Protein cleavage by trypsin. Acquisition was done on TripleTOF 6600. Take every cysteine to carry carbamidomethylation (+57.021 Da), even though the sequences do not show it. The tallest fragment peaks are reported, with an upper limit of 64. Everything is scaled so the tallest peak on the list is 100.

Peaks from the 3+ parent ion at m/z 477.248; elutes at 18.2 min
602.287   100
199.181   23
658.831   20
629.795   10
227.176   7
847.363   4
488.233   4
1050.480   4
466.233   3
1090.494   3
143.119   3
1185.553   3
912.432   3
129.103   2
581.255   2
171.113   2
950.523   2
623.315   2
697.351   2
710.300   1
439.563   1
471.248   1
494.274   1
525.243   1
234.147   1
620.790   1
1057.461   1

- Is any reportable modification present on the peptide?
  No, none.

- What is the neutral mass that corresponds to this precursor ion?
  1428.722 Da, found by subtracting 1.00728 from the m/z and multiplying the difference by 3.

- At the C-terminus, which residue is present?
  K (lysine).

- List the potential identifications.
  IILDKHEDTMSK
Conf.: very strong, 99%

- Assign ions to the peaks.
  129.103 [y1-H2O]; 199.181 [a2]; 227.176 [b2]; 234.147 [y2]; 466.233 [y4]; 471.248 [p-H2O+++]; 488.233 [y8++]; 494.274 [internal LDKH]; 581.255 [y5]; 602.287 [y10++]; 658.831 [y11++]; 710.300 [y6]; 847.363 [y7]; 1090.494 [y9]; 1185.553 [y10-H2O]

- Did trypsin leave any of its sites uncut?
  1; cleavage was missed after K5.